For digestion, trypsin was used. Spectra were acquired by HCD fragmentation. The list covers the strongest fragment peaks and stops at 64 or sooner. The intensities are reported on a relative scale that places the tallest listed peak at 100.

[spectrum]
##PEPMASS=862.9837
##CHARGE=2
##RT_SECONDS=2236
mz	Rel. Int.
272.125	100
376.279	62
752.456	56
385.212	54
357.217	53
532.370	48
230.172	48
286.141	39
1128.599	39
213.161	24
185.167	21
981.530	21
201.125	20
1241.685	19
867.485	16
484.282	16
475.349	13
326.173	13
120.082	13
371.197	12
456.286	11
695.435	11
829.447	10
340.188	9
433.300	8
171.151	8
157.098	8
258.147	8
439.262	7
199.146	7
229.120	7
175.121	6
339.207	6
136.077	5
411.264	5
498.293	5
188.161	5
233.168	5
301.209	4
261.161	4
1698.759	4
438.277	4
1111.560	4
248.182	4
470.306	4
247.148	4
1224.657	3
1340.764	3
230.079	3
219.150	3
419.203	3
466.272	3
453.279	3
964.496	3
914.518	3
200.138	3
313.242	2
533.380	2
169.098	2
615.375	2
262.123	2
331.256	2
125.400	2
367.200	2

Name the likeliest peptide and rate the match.
* VGDIVIFNDGYGVK(+229.16) (confident)

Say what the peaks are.
y1 (376.279) | y2 (475.349) | y3 (532.370) | y4 (695.435) | y5 (752.456) | y6 (867.485) | y7 (981.530) | y8 (1128.599) | y9 (1241.685) | y10 (1340.764) | b2 (157.098) | b3 (272.125) | b4 (385.212) | b5 (484.282) | y7-NH3 (964.496) | y9-NH3 (1224.657) | b4-H2O (367.200) | b5-H2O (466.272) | a4 (357.217) | a5 (456.286) | int IV-CO (185.167) | int DI-CO (201.125) | int IV (213.161) | int DI (229.120) | int ND (230.079) | int IF-CO (233.168) | int IF (261.161) | int FN (262.123) | int GDI (286.141) | F immonium (120.082) | Y immonium (136.077) | intact tag (230.172)

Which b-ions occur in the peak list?
b2, b3, b4 and b5.

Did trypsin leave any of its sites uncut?
The peptide contains none.